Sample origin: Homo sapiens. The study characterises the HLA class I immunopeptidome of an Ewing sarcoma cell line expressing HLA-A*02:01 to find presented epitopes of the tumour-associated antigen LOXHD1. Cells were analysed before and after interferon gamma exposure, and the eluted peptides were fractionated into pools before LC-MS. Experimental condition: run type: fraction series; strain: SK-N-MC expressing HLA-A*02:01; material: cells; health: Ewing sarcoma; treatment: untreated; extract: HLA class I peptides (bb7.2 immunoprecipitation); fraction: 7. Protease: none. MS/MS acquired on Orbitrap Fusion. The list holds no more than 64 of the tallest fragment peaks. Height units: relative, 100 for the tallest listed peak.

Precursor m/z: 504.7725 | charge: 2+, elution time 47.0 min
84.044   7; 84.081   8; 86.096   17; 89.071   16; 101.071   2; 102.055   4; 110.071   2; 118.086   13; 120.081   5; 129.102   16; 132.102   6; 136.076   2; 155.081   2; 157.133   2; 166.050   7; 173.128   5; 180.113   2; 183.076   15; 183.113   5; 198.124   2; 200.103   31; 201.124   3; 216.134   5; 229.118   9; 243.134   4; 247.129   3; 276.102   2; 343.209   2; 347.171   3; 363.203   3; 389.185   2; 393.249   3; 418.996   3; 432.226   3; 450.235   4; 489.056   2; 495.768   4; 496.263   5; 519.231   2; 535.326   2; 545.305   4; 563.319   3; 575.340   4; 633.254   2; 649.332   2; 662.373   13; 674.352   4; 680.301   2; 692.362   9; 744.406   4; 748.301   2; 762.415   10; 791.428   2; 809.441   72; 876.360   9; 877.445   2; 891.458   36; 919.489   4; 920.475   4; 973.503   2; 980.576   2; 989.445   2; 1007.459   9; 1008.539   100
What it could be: {"AQFSKSIEV": "99%"}
Theoretical neutral mass: 1007.5288 Da
Intensity explained: 76%
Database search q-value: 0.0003
Protein match: Nuclear autoantigenic sperm protein (NASP, P49321)
Residues: 605-613
Protein's organism: Homo sapiens
What each peak is: p (1008.539) | y7 (809.441) | b8 (891.458) | b2 (200.103) | imm(L/I) (86.096) | b2-NH3 (183.076) | y6 (662.373) | y1 (118.086) | b7 (762.415) | y2-H2O (229.118) | imm(K-NH3) (84.081) | imm(E-H2O) (84.044) | int. SK (216.134) | p-NH3++ (496.263) | int. SI-H2O (183.113) | imm(F) (120.081) | int. SI-CO (173.128) | int. FSKS (450.235) | y8-NH3 (920.475) | y5 (575.340) | y8-H2O (919.489) | b7-H2O (744.406) | p-H2O++ (495.768) | int. IE (243.134) | imm(E) (102.055) | b3 (347.171) | y2 (247.129) | int. FSK (363.203) | int. SI (201.124) | b6 (649.332) | y7-H2O (791.428) | imm(Q) (101.071) | int. SK-H2O (198.124)